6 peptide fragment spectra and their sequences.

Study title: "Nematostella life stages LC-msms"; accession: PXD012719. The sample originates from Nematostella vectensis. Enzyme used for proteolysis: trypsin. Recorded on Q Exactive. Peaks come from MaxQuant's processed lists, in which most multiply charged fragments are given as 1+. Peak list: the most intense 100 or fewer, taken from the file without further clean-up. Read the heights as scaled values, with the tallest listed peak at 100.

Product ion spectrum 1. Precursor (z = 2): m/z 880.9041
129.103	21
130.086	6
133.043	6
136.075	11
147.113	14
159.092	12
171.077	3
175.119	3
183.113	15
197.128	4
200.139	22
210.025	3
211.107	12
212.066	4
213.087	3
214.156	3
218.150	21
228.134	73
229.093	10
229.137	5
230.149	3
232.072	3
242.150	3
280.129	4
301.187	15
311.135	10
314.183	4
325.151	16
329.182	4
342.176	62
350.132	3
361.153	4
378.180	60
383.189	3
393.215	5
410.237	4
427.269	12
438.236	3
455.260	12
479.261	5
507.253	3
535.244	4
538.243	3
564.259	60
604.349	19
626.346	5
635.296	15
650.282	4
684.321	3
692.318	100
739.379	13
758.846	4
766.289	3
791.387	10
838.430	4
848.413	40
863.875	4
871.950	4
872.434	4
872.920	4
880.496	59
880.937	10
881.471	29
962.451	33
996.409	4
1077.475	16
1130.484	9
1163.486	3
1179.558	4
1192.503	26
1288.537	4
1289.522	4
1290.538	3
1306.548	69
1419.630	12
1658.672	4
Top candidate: LNNLNDDNGVGAWC[Carbamidomethyl]AK [confident, 99%]
Calculated monoisotopic mass: 1759.7948 Da
Backbone bonds with an ion: 14 of 15
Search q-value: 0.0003
Organism: Nematostella vectensis
Order taken from the database: L1-N2
Peak annotations: 129.103 [y1-H2O]; 130.086 [y1-NH3]; 133.043 [Imm-C(cam)]; 147.113 [y1]; 159.092 [Imm-W]; 200.139 [a2]; 211.107 [b2-NH3]; 218.150 [y2]; 228.134 [b2]; 229.093 [internal-NN]; 229.137 [b2 M+1]; 314.183 [a3]; 325.151 [b3-NH3]; 342.176 [b3]; 361.153 [y3-NH3]; 378.180 [y3]; 427.269 [a4]; 438.236 [b4-NH3]; 455.260 [b4]; 564.259 [y4]; 635.296 [y5]; 692.318 [y6]; 791.387 [y7]; 848.413 [y8]; 962.451 [y9]; 1077.475 [y10]; 1192.503 [y11]; 1288.537 [y12-H2O]; 1289.522 [y12-NH3]; 1306.548 [y12]; 1419.630 [y13]

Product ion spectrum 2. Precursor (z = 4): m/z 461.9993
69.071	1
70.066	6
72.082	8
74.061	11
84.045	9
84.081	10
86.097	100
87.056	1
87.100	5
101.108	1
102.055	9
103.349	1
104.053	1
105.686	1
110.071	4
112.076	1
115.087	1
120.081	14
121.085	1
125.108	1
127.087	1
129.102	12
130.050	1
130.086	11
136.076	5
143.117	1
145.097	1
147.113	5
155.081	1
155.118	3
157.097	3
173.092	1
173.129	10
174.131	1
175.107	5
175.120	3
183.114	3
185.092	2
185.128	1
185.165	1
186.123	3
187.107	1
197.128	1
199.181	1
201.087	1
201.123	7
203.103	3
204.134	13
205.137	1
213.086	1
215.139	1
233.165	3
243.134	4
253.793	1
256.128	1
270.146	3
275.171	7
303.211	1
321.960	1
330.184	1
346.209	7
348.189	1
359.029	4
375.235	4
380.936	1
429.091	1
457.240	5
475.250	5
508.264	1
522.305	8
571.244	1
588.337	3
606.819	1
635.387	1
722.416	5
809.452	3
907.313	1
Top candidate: TTATHDKFLELLEAAGK [probable, 90%]
Calculated monoisotopic mass: 1843.9680 Da
Backbone bonds with an ion: 8 of 16
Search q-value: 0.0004
Order taken from the database: A3-L9, E10-L11
Peak annotations: 74.061 [y1^2+]; 84.045 [Imm-E-H2O]; 84.081 [Imm-K-NH3]; 86.097 [Imm-L/I]; 87.100 [Imm-L/I M+1]; 101.108 [Imm-K]; 102.055 [Imm-E]; 110.071 [Imm-H]; 120.081 [Imm-F]; 121.085 [Imm-F M+1]; 129.102 [y1-H2O]; 130.086 [y1-NH3]; 145.097 [internal-TA-CO]; 147.113 [y1]; 155.081 [internal-TA-H2O]; 173.092 [internal-TA]; 175.107 [a2]; 185.092 [b2-H2O]; 186.123 [y2-H2O]; 187.107 [y2-NH3]; 201.087 [internal-EA]; 203.103 [b2]; 204.134 [y2]; 205.137 [y2 M+1]; 215.139 [internal-LE-CO]; 243.134 [internal-LE]; 256.128 [b3-H2O]; 275.171 [y3]; 346.209 [y4]; 457.240 [y5-H2O]; 475.250 [y5]; 508.264 [b9^2+]; 588.337 [y6]

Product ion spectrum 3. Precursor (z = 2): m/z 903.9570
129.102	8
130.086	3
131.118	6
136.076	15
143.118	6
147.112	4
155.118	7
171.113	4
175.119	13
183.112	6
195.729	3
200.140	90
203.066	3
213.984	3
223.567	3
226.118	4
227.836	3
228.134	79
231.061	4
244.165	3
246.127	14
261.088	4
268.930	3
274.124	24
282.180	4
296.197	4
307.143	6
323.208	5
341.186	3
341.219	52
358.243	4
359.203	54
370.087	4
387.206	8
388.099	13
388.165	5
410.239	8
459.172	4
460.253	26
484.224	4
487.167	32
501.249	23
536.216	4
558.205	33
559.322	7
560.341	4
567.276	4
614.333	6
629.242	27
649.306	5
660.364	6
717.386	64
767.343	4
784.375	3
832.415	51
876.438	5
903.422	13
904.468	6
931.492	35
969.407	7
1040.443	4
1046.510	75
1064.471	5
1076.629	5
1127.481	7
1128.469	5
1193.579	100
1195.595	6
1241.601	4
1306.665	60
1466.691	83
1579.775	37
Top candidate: NILC[Carbamidomethyl]LFDVDGTVTPSR [confident, 99%]
Calculated monoisotopic mass: 1805.8982 Da
Backbone bonds with an ion: 13 of 15
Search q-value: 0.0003
Organism: Nematostella vectensis
Order taken from the database: N1-I2, P14-S15
Peak annotations: 175.119 [y1]; 200.140 [a2]; 228.134 [b2]; 246.127 [internal-LC[Carbamidomethyl]-CO]; 274.124 [internal-LC[Carbamidomethyl]]; 323.208 [b3-H2O]; 341.219 [b3]; 359.203 [y3]; 387.206 [internal-ILC[Carbamidomethyl]]; 460.253 [y4]; 484.224 [b4-NH3]; 501.249 [b4]; 536.216 [internal-C[Carbamidomethyl]LFD]; 559.322 [y5]; 614.333 [b5]; 660.364 [y6]; 717.386 [y7]; 832.415 [y8]; 876.438 [b7]; 931.492 [y9]; 1046.510 [y10]; 1193.579 [y11]; 1306.665 [y12]; 1466.691 [y13]; 1579.775 [y14]

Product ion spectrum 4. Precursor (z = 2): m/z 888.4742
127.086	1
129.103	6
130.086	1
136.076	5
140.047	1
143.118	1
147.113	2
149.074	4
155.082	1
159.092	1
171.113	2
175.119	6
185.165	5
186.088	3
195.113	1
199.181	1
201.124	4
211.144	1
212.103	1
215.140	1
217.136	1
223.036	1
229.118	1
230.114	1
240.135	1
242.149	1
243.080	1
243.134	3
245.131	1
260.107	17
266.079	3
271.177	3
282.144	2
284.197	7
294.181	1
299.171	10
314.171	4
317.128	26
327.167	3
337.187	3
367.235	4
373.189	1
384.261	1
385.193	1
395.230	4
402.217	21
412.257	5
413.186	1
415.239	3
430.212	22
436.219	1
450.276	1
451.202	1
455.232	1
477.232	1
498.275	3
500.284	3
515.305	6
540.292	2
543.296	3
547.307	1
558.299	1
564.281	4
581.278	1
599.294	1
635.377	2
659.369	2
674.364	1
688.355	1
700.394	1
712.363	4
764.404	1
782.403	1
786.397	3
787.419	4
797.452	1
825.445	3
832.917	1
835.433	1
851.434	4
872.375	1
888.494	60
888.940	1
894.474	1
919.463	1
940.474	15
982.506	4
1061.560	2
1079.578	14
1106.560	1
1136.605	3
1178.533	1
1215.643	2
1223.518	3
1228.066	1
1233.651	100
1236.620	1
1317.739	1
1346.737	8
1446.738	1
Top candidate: MQGLIPGPPSYLLDFK [confident, 99%]
Calculated monoisotopic mass: 1774.9328 Da
Backbone bonds with an ion: 9 of 15
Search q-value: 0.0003
Organism: Nematostella vectensis
Order taken from the database: M1-Q2, P8-Y11, L12-D14
Peak annotations: 127.086 [internal-PG-CO]; 129.103 [y1-H2O]; 130.086 [y1-NH3]; 136.076 [Imm-Y]; 143.118 [internal-GL-CO]; 147.113 [y1]; 155.082 [internal-PG]; 171.113 [internal-GL]; 186.088 [internal-QG]; 195.113 [internal-PP]; 201.124 [internal-LD-CO]; 211.144 [internal-IP]; 229.118 [internal-LD]; 243.080 [b2-NH3]; 260.107 [b2]; 282.144 [internal-PPS]; 284.197 [internal-GLI]; 294.181 [y2]; 299.171 [internal-QGL]; 317.128 [b3]; 402.217 [a4]; 412.257 [internal-QGLI]; 413.186 [b4-NH3]; 430.212 [b4]; 436.219 [internal-PGPPS]; 515.305 [a5]; 540.292 [y9^2+]; 543.296 [b5]; 635.377 [y5]; 1061.560 [y9-H2O]; 1079.578 [y9]; 1136.605 [y10]; 1215.643 [y11-H2O]; 1233.651 [y11]; 1346.737 [y12]

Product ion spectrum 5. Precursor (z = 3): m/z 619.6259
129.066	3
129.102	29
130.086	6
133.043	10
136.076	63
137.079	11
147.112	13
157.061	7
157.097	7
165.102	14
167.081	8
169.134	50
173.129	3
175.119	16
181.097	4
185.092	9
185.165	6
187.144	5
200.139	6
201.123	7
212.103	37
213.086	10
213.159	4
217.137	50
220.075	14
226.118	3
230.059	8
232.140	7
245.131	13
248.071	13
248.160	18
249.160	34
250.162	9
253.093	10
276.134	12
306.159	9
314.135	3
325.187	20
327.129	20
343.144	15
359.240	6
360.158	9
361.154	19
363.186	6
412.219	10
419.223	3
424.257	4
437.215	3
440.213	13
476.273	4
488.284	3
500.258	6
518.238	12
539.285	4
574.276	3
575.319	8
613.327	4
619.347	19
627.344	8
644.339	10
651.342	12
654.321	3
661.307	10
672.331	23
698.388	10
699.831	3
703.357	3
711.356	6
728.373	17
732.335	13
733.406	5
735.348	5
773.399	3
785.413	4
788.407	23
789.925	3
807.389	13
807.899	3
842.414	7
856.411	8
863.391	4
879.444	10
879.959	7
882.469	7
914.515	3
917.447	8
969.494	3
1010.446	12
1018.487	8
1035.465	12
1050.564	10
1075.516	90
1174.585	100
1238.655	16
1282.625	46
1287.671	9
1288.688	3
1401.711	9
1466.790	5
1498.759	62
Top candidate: C[Carbamidomethyl]SLVDPSELNEHLDTK [probable, 90%]
Calculated monoisotopic mass: 1855.8622 Da
Backbone bonds with an ion: 10 of 15
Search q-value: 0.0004
Organism: Nematostella vectensis
Order taken from the database: C1-S2, V4-D5, P6-E8, N10-E11
Peak annotations: 129.102 [y1-H2O]; 130.086 [y1-NH3]; 133.043 [a1]; 147.112 [y1]; 220.075 [a2]; 230.059 [b2-H2O]; 248.071 [b2]; 248.160 [y2]; 343.144 [b3-H2O]; 361.154 [b3]; 363.186 [y3]; 476.273 [y4]; 613.327 [y5]; 856.411 [y7]; 969.494 [y8]; 1282.625 [y11]

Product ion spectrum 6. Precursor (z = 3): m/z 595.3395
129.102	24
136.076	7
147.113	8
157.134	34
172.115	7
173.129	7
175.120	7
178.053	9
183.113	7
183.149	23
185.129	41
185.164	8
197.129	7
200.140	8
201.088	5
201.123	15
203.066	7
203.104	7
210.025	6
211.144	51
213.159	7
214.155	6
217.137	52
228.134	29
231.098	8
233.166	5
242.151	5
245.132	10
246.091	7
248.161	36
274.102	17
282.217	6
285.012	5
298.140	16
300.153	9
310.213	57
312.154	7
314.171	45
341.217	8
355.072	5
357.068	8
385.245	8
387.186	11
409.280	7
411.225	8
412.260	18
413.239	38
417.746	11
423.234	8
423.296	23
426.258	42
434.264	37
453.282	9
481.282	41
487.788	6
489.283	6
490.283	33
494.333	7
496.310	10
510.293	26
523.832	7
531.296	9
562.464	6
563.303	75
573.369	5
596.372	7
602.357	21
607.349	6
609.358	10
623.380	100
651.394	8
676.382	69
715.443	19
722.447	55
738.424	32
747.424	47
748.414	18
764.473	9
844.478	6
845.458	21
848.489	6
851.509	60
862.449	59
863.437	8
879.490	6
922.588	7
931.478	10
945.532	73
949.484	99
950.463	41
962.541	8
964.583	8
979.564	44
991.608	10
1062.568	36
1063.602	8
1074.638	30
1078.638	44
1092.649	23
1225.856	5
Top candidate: IAEVPLVISDAIESVTK [confident, 99%]
Calculated monoisotopic mass: 1782.9979 Da
Backbone bonds with an ion: 14 of 16
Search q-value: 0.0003
Organism: Nematostella vectensis
Order taken from the database: I1-A2, S14-V15
Peak annotations: 129.102 [y1-H2O]; 147.113 [y1]; 157.134 [a2]; 185.129 [b2]; 248.161 [y2]; 274.102 [internal-SDA]; 300.153 [internal-AEV]; 310.213 [internal-VPL]; 314.171 [b3]; 385.245 [a4]; 387.186 [internal-ISDA]; 409.280 [internal-VPLV]; 413.239 [b4]; 423.296 [internal-PLVI]; 434.264 [y4]; 510.293 [b5]; 563.303 [y5]; 623.380 [b6]; 676.382 [y6]; 722.447 [b7]; 747.424 [y7]; 862.449 [y8]; 931.478 [y9-H2O]; 949.484 [y9]; 1062.568 [y10]